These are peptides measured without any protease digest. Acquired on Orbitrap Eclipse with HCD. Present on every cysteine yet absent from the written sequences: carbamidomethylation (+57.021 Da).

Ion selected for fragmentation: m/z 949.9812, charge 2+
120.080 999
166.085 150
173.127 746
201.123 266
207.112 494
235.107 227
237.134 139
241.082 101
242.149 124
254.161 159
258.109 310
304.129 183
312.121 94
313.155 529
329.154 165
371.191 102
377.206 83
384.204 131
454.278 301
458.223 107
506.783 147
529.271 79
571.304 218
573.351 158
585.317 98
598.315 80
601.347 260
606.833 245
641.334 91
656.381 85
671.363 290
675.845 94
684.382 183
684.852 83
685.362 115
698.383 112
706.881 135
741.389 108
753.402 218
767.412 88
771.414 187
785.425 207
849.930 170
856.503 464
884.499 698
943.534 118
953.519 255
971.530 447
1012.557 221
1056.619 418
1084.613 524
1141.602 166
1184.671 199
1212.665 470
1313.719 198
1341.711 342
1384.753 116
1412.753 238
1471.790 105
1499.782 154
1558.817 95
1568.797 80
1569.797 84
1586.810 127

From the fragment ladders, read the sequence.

The neutral mass is 1897.948 Da for the 2+ precursor at m/z 949.9812.

Starting from a proton (1.007), the b series reads from the N-terminus:
b2 201.123: +200.116 = possibly L/I + S, or T + V (order not shown)
b4 454.278: +253.155 = possibly P + R (order not shown)
b5 601.347: +147.069 = F
b7 785.425: +184.078 = possibly P + S (order not shown)
b8 884.499: +99.074 = V
b9 971.530: +87.031 = S
b10 1084.613: +113.083 = L/I
b11 1212.665: +128.052 = Q
b12 1341.711: +129.046 = E
b13 1412.753: +71.042 = A
b14 1499.782: +87.029 = S
b15 1586.810: +87.028 = S
Gap from the last b ion to MH+ - H2O: 294.13 = a mass that would fit F + F

Together the steps give [gap 200.116][gap 253.155]F[gap 184.078]VSLQEASS[gap 294.13], with each open stretch written as its mass. L stands for leucine or isoleucine, which have the same mass.

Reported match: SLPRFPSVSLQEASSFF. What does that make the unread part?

SL weighs 200.116, for the gap of 200.116.
PR weighs 253.154, for the gap of 253.155.
PS weighs 184.085, for the gap of 184.078.
FF weighs 294.137, for the gap of 294.13.
Calculated mass 1897.957 Da; observed 1897.948 Da.

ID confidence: 99%
Peaks accounted for: 166.085 = y1 +F; 313.155 = y2 +F; 849.930 = y15(2+); 201.123 = b2 +SL; 454.278 = b4 +PR; 601.347 = b5 +F; 785.425 = b7 +PS; 884.499 = b8 +V; 971.530 = b9 +S; 1084.613 = b10 +L; 1212.665 = b11 +Q; 606.833 = b11(2+); 1341.711 = b12 +E; 671.363 = b12(2+); 1412.753 = b13 +A; 706.881 = b13(2+); 1499.782 = b14 +S; 1586.810 = b15 +S; 767.412 = b7-H2O; 953.519 = b9-H2O; 741.389 = b14-H2O(2+); 1568.797 = b15-H2O; 1569.797 = b15-NH3; 173.127 = a2; 573.351 = a5; 856.503 = a8; 943.534 = a9; 1056.619 = a10; 1184.671 = a11; 1313.719 = a12; 1384.753 = a13; 1471.790 = a14; 1558.817 = a15; 207.112 = int. SF-CO; 235.107 = int. SF; 242.149 = int. LQ; 254.161 = int. PR; 258.109 = int. QE; 371.191 = int. LQE; 458.223 = int. SLQE; 585.317 = int. PRFPS; 684.382 = int. PRFPSV; 120.080 = imm. F